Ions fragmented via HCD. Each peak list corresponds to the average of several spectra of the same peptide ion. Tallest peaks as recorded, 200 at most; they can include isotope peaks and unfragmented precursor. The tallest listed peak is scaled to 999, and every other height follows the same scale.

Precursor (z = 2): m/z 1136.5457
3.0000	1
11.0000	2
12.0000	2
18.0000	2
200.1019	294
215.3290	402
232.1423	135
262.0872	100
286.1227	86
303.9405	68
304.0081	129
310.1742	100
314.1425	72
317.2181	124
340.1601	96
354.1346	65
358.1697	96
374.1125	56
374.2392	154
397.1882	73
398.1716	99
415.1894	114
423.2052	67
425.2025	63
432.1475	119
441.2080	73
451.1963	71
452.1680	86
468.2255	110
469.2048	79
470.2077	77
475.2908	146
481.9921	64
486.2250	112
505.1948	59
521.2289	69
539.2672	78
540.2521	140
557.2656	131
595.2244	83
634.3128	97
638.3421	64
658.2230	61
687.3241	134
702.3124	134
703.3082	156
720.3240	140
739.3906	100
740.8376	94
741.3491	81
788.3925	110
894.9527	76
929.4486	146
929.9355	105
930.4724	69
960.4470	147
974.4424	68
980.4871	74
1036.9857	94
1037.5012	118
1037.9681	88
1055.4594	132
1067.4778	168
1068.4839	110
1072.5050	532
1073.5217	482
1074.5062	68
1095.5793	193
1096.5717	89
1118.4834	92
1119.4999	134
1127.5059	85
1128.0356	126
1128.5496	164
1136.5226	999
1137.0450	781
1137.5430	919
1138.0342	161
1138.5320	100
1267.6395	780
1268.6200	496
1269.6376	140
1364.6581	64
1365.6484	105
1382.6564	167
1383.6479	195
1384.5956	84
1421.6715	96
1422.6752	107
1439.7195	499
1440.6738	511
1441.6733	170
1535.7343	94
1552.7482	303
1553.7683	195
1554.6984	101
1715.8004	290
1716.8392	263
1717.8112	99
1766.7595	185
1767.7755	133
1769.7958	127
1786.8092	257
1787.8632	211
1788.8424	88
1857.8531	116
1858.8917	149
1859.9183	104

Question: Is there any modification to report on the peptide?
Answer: Yes, the following: deamidation on N10.

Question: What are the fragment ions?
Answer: y3 = 317.2181, y4 = 374.2392, y5 = 475.2908, y6 = 638.3421, y7 = 739.3906, y10 = 1095.5793, y12 = 1267.6395, y12++ = 634.3128, y13 = 1382.6564, y15 = 1552.7482, y16 = 1715.8004, y17 = 1786.8092, y18 = 1857.8531, y18++ = 929.4486, y20++ = 1036.9857, b2 = 200.1019, b3 = 314.1425, b4 = 415.1894, b5 = 486.2250, b6 = 557.2656, b7 = 720.3240, y13-H2O = 1364.6581, y13-NH3 = 1365.6484, y14-H2O = 1421.6715, y14-NH3 = 1422.6752, y15-NH3 = 1535.7343, y17-NH3 = 1769.7958, b4-H2O = 397.1882, b4-NH3 = 398.1716, b5-H2O = 468.2255, b5-NH3 = 469.2048, b6-H2O = 539.2672, b6-NH3 = 540.2521, b7-H2O = 702.3124, b7-NH3 = 703.3082, p-H2O++ = 1127.5059, p-NH3++ = 1128.0356, p++ = 1136.5226, int. NTAA = 358.1697, y18++ isotope = 929.9355, y20++ isotope = 1037.5012, y10 isotope = 1096.5717, p-NH3++ isotope = 1128.5496, y13 isotope = 1383.6479, y15 isotope = 1553.7683

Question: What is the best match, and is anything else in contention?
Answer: AQNTAAYIGN[Deamidated]GDRAETYTGGLK (confidence 0.99)

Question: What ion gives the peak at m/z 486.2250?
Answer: At m/z 486.2250 the ion is b5, which denotes the first 5 residues (AQNTA), charge 1+.

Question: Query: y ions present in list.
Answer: y3, y4, y5, y6, y7, y10, y12, y13, y15, y16, y17, y18 and y20.